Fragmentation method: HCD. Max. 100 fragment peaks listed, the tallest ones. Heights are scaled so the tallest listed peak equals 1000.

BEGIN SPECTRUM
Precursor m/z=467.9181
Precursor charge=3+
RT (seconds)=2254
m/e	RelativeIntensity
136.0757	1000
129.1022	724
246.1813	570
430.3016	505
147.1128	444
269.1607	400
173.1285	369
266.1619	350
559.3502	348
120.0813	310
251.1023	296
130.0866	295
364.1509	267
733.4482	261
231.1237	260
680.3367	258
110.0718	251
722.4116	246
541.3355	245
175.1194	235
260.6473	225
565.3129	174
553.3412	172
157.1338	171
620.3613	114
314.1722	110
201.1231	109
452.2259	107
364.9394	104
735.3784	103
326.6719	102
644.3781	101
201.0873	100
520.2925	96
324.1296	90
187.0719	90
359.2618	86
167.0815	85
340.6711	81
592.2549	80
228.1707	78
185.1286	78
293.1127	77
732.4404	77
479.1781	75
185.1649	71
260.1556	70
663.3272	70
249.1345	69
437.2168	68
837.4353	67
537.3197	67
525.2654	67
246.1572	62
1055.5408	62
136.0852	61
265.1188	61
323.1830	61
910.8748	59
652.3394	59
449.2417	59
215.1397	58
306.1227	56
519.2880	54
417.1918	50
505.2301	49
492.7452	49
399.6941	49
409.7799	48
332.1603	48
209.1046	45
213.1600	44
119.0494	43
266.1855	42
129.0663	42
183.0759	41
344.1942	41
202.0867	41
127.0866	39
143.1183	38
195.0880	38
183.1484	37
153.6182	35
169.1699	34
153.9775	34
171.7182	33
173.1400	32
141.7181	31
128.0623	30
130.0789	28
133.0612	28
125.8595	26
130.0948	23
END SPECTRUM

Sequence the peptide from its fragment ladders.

Precursor record: m/z 467.9181 | charge 3+ | neutral mass 1400.732 Da.

The y series goes from the C-terminus, and its starting value is water plus a proton (19.018):
y1 147.1128: +128.0950 = K
y2 246.1813: +99.0685 = V
y3 359.2618: +113.0805 = L/I
y4 430.3016: +71.0398 = A
y5 559.3502: +129.0486 = E
y6 722.4116: +163.0614 = Y
y7 837.4353: +115.0237 = D
The whole peptide (MH+) lies 564.30 above the last y ion, matching unidentified residues

b ions: N-terminus first, starting mass one proton (1.007):
b2 266.1619: +265.1546 = tentatively H + K, order unknown
b3 323.1830: +57.0211 = G
b4 452.2259: +129.0429 = E
b5 565.3129: +113.0870 = L/I
b6 680.3367: +115.0238 = D

What the steps support is [265.1546 Da]GELDYEALVK; they leave the rest open. I and L are not distinguished.

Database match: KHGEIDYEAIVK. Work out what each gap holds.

KH accounts for the 265.1546 gap (calc. 265.154).
Calculated mass 1400.730 Da; observed 1400.732 Da.

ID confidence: 99%
Assignments: 147.1128: y1, 246.1813: y2, 359.2618: y3, 430.3016: y4, 559.3502: y5, 722.4116: y6, 837.4353: y7, 266.1619: b2, 323.1830: b3, 452.2259: b4, 565.3129: b5, 680.3367: b6, 340.6711: b6^2, 129.1022: y1-H2O, 130.0866: y1-NH3, 228.1707: y2-H2O, 541.3355: y5-H2O, 249.1345: b2-NH3, 332.1603: b6-NH3^2, 652.3394: a6, 157.1338: internal AI-CO, 183.0759: internal EA-H2O, 185.1286: internal AI, 185.1649: internal IV-CO, 187.0719: internal GE, 195.0880: internal HG, 201.0873: internal EA, 213.1600: internal IV, 265.1188: internal YE-CO, 293.1127: internal YE, 306.1227: internal HGE-H2O, 314.1722: internal EAI, 324.1296: internal HGE, 364.1509: internal YEA, 437.2168: internal HGEI, 479.1781: internal DYEA, 110.0718: imm H, 136.0757: imm Y